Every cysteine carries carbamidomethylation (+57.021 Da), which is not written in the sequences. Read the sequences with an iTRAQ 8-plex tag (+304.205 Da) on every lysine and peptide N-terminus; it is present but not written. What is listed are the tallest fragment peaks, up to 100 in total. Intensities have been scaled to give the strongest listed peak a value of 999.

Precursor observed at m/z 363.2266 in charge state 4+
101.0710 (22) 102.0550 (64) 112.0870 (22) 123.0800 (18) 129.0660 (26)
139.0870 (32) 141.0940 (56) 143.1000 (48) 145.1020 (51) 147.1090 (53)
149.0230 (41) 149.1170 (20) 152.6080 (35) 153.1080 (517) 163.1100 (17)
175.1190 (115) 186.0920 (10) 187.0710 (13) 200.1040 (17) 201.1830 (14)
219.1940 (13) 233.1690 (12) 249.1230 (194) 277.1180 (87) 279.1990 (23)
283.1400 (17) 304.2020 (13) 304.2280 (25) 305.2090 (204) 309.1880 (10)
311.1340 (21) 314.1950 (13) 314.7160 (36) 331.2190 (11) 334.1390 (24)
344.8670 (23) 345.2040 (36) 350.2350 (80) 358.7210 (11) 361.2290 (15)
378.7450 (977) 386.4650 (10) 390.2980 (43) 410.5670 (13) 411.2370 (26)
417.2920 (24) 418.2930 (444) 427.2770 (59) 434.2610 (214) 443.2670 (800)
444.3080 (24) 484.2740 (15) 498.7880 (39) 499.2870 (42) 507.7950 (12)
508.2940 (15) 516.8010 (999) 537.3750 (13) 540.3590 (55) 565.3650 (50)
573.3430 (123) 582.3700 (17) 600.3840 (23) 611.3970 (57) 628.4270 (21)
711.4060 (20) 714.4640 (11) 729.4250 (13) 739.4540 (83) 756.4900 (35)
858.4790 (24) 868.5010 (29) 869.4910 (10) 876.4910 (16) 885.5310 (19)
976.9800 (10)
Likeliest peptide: IFEGAALLRR
Est. probability: 99%
Next best: none
Chemical formula: C59[13C]7H112N19[15N]O16
Precursor mass error: +0.2 ppm
Intensity explained: 73%
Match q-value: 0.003
Protein: Small ribosomal subunit protein uS4 N-terminal domain-containing protein (PTTT1_LOCUS29513, A0A8J9X856)
Position in protein: 62-71
Organism: Phaeodactylum tricornutum
Labelled peaks: int. GA-CO = 101.0710 | immonium E = 102.0550 | immonium R-NH3 = 112.0870 | int. GA = 129.0660 | y1 = 175.1190 | int. EG = 187.0710 | int. GAA = 200.1040 | int. FE-CO = 249.1230 | int. FE = 277.1180 | y4^2 = 279.1990 | y2-NH3 = 314.1950 | y5^2 = 314.7160 | y2 = 331.2190 | int. FEG = 334.1390 | y9^3 = 344.8670 | y6^2 = 350.2350 | prec-H2O^4 = 358.7210 | y7^2 = 378.7450 | a1 = 390.2980 | b1 = 418.2930 | y3-NH3 = 427.2770 | y8-H2O^2 = 434.2610 | y8^2 = 443.2670 | y3 = 444.3080 | y9-H2O^2 = 507.7950 | y9-NH3^2 = 508.2940 | y9^2 = 516.8010 | a2 = 537.3750 | y4-NH3 = 540.3590 | b2 = 565.3650 | y5-NH3 = 611.3970 | y5 = 628.4270 | y7-NH3 = 739.4540 | y7 = 756.4900 | y8-NH3 = 868.5010 | y8 = 885.5310

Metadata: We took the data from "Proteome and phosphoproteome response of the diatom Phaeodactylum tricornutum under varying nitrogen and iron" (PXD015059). Biological source: Phaeodactylum tricornutum. Conditions of this sample: material: cells. Peptides were produced with trypsin as the protease. Instrument = LTQ Orbitrap Velos.